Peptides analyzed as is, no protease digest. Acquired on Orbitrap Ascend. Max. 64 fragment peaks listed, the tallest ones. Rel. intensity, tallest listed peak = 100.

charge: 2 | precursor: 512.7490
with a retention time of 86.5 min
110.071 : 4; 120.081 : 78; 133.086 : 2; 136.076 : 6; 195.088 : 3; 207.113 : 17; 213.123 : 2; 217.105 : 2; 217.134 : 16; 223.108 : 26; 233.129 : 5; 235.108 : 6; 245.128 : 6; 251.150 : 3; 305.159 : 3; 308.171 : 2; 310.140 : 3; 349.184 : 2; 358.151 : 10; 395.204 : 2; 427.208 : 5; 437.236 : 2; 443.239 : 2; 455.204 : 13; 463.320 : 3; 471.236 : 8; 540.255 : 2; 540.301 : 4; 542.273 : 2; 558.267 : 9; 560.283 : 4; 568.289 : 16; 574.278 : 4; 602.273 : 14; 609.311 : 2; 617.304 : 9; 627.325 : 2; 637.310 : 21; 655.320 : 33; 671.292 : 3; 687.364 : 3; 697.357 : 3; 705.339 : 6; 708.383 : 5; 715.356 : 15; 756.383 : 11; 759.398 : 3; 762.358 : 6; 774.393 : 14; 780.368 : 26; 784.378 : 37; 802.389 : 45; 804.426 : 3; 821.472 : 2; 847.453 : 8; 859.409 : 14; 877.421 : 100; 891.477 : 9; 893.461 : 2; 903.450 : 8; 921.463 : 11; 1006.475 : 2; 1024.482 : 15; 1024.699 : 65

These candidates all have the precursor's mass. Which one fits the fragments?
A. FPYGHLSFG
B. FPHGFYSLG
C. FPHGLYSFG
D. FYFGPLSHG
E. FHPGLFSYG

(A)

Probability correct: 0.99
Fragment assignments:
877.421: y8+
120.081: F immonium
802.389: b7+
784.378: b7-H2O+
655.320: int PYGHLS
223.108: y2+
780.368: y7+
207.113: int SF-CO
217.134: a2+
568.289: int PYGHL
715.356: b6+
774.393: a7+
602.273: b5+
859.409: y8-H2O+
455.204: int PYGH
358.151: int YGH
617.304: y6+
471.236: int YGHL
235.108: int SF
245.128: b2+
762.358: y7-H2O+
136.076: Y immonium
560.283: y5+
574.278: a5+
110.071: H immonium
310.140: y3+
251.150: int HL
195.088: int GH
687.364: a6+
308.171: int GHL
395.204: int GHLS
542.273: y5-H2O+